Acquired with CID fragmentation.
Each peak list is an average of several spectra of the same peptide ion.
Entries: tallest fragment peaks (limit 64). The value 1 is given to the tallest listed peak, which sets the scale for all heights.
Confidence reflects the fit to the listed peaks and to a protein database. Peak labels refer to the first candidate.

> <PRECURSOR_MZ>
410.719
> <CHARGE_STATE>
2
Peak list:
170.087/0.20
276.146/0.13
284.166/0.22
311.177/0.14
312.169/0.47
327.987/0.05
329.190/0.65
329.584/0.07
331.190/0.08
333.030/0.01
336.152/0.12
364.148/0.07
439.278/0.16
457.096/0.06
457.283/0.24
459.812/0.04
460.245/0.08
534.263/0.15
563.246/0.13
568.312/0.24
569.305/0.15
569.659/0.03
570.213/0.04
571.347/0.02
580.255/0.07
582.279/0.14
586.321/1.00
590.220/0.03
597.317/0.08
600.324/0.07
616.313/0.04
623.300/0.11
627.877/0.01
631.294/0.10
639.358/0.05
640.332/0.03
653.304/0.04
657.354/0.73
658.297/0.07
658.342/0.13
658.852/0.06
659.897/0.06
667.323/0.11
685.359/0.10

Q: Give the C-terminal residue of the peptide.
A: Arginine, i.e. R.

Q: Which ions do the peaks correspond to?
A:
311.177	y3-H2O
312.169	y3-NH3
329.190	y3
336.152	a3
364.148	b3
439.278	y4-H2O
457.283	y4
568.312	y5-H2O
569.305	y5-NH3
586.321	y5
639.358	y6-H2O
640.332	y6-NH3
657.354	y6

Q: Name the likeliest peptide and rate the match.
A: YAEKPGR (99%)